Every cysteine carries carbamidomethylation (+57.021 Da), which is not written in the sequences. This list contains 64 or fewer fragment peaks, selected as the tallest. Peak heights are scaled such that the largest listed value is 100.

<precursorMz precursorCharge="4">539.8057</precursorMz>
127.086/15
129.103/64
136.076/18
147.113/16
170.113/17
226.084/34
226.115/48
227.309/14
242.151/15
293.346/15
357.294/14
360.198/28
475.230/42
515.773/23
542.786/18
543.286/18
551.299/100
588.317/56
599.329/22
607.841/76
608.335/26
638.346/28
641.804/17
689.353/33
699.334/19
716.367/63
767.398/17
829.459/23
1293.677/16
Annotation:
| m/z | ion |
|---|---|
| 360.20 | y3 +NAR |
| 475.23 | y4 +D |
| 588.32 | y5 +I |
| 716.37 | y6 +Q |
| 829.46 | y7 +L |
| 127.09 | b3+++ +IHK |
| 515.77 | b9++ |
| 551.30 | b10++ +A |
| 607.84 | b11++ +I |
| 699.33 | y6-NH3 |
| 542.79 | b10-NH3++ |
| 599.33 | b11-NH3++ |
| 242.15 | internal LQ |
| 543.29 | b10-NH3++ isotope |
Peptide call: IHKHTVENAAIILQIDNAR - 99%
Modifications: none
Molecular formula: C94H158N30O28
Theoretical neutral mass: 2155.1862 Da
Matched intensity: 58%
Organism: Pogona vitticeps
Neutral mass: 2155.194 Da

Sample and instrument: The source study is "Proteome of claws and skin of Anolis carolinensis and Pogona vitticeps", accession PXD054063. Species listed for the study: Anolis carolinensis and Pogona vitticeps. Sample conditions: material: back skin. The enzyme used for digestion was trypsin. How were the spectra acquired? On Orbitrap Exploris 480, using HCD.